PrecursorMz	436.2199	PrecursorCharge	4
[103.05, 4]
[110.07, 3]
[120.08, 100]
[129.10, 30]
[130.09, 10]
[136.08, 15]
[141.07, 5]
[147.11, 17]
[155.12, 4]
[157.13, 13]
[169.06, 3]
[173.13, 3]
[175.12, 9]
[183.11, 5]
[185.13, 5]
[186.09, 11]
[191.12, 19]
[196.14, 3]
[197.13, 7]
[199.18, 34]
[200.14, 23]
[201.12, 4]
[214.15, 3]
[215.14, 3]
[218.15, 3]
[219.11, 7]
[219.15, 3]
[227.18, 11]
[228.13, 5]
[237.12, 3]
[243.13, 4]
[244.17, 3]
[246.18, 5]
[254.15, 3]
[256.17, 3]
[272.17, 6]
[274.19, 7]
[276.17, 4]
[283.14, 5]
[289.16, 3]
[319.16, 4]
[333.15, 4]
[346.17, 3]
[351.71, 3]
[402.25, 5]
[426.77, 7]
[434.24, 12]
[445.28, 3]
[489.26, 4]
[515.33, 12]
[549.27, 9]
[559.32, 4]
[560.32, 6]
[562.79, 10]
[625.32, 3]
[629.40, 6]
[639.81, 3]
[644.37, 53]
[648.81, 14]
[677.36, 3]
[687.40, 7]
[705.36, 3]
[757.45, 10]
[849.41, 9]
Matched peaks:
ion	m/z
immonium F	120.08
y1-H2O	129.10
y1-NH3	130.09
y1	147.11
a2	191.12
b2	219.11
y2	246.18
b3	333.15
y4	434.24
y9^2	489.26
y5	549.27
y10^2	562.79
y12-H2O^2	639.81
y12^2	648.81
y6	677.36
y13^2	705.36
y8	849.41
Best candidate: FANLGDFKGDKN[Deamidated]GMVK
P(correct): 0.99
Modified residues: deamidation on N12 | Elemental formula: C77H120N20O24S | Calculated monoisotopic mass: 1740.8505 Da | Intensity explained: 43% | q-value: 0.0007 | Observed mass: 1740.850 Da

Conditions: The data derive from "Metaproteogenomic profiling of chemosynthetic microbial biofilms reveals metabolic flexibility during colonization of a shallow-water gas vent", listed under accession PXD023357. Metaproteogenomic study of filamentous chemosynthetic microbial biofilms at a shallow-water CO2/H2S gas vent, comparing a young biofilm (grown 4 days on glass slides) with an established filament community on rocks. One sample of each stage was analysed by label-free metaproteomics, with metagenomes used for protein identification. Sample conditions: organism: microbial mat metagenome (Epsilon- and Gammaproteobacteria); material: filamentous microbial biofilm; setting: shallow-water marine gas vent, about 3 m depth; extract: total protein, Laemmli buffer and urea, in-gel trypsin digest; method: label-free nanoLC-MS/MS, C18, Q Exactive HF, data-dependent acquisition. Proteins were cut into peptides with trypsin.